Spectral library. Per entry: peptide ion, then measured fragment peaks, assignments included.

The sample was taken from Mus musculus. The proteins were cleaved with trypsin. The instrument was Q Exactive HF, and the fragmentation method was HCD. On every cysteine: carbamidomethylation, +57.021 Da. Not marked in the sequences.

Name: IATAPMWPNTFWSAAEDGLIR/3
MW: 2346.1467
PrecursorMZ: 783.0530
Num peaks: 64
120.080 62 imm. F
129.101 7
130.065 38
132.080 15
136.075 10
155.081 6 int AT-H2O
157.133 13 a2
159.076 7 int SA
159.091 100 imm. W
170.059 5
171.112 5 int GL
173.092 8 int AT
175.118 26 y1
177.102 6
184.107 4 int PN-CO
185.127 22 b2
201.105 9 int PM-CO
212.102 20 int PN
226.118 5
229.099 19 int PM
242.149 3
246.125 3
268.165 20 b3-H2O
271.176 5 y2-NH3
285.155 4
286.174 14 b3
288.202 7 y2
295.139 15 int PNT-H2O
311.207 5
313.150 17 int PNT
313.186 3
339.202 14 b4-H2O
357.212 3 b4
415.177 18 int PMW
432.217 3
442.209 3
458.231 4
458.306 52 y4
460.218 7 int PNTF
486.213 6 int APMW
528.260 4
569.254 5
573.333 23 y5
599.300 4
640.286 5
646.294 7 int PNTFW
682.334 5
702.375 28 y6
715.321 4
753.371 17 b7-H2O
771.384 9 b7
773.410 49 y7
844.448 41 y8
913.458 5
931.478 76 y9
1065.508 6 b10-H2O
1099.528 4
1117.557 48 y10
1212.565 4
1264.633 9 y11
1265.620 6
1365.672 4 y12
1559.746 5 y14-NH3
1576.763 8 y14
Estimated probability: 99%

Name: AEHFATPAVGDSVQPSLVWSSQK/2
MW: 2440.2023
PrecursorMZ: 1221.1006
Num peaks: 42
150.592 6
223.435 12
232.971 6
258.143 8 y2-NH3
281.604 6
285.132 8 int HF
320.133 12 b3-H2O
338.144 67 b3
362.202 15 y3
397.805 7
446.850 6
449.233 23 y4
457.215 25 a4
485.210 39 b4
511.240 7
556.251 55 b5
613.143 7
635.311 34 y5
639.175 7
639.285 36 b6-H2O
640.279 10
657.298 77 b6
734.380 12 y6
754.366 11 b15^2
924.453 11 b9
1031.543 58 y9
1065.547 76
1140.572 10
1142.571 11 y10-NH3
1150.564 10
1177.607 25
1179.594 11
1199.665 100
1203.631 45
1204.614 24
1215.656 8
1345.708 8 y12
1410.644 23 b14
1517.742 11 y14
1676.471 9
1784.897 41 y17
1822.847 8
Estimated probability: 99%

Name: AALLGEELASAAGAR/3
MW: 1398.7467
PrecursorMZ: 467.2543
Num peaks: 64
120.081 75
129.066 6 int AG
129.102 33
130.050 5
130.065 51
130.086 24
131.081 28 int AS-CO
132.080 25
136.075 67
141.065 18 int AS-H2O
143.081 33 b2
143.117 5 int LG-CO
147.112 37
158.092 23 y1-NH3
159.076 33 int AS
159.091 41
170.059 52
171.112 5 int LG
173.128 5
175.118 78 y1
183.111 5
185.128 5 int AL
187.070 35 int GE
189.069 6
197.128 6
199.180 16
211.142 19
215.084 20
215.139 10 int EL-CO
222.011 23
235.795 5
241.077 5
243.132 7 int EL
256.165 58 b3
257.166 7
258.107 5
259.091 7 int EE
266.124 6
286.151 17 y3-NH3
300.153 5 int LGE
303.176 50 y3
304.981 7
316.112 25 int GEE
354.167 7
357.183 8 y4-NH3
358.170 5
366.159 5
369.251 6 b4
374.213 90 y4
411.178 17
429.195 21 int LGEE
445.251 53 y5
476.222 5
513.712 5
532.282 100 y6
571.271 8
585.311 9 y7-H2O
603.318 71 y7
639.329 5
684.351 20 b7
716.400 26 y8
911.431 5
912.423 5
1031.512 9 y11
Estimated probability: 99%